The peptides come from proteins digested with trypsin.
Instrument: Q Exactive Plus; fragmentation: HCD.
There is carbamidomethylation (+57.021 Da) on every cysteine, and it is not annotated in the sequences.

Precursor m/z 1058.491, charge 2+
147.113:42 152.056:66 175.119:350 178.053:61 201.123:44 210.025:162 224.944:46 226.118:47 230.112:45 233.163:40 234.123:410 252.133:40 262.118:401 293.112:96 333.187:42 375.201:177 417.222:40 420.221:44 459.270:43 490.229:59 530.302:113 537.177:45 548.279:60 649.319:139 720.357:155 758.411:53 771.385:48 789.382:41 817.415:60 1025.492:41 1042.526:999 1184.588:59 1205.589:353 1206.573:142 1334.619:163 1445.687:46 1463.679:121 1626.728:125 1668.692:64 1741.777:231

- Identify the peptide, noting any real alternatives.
  NFIDYEEYPQSAEIQNR
Certainty: 99%

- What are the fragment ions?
  175.12 y1, 417.22 y3, 530.30 y4, 817.42 y7, 1042.53 y9, 1205.59 y10, 1334.62 y11, 1463.68 y12, 1626.73 y13, 1741.78 y14, 262.12 b2, 375.20 b3, 490.23 b4, 1025.49 y9-NH3, 234.12 a2, 226.12 int(PQ), 293.11 int(YE)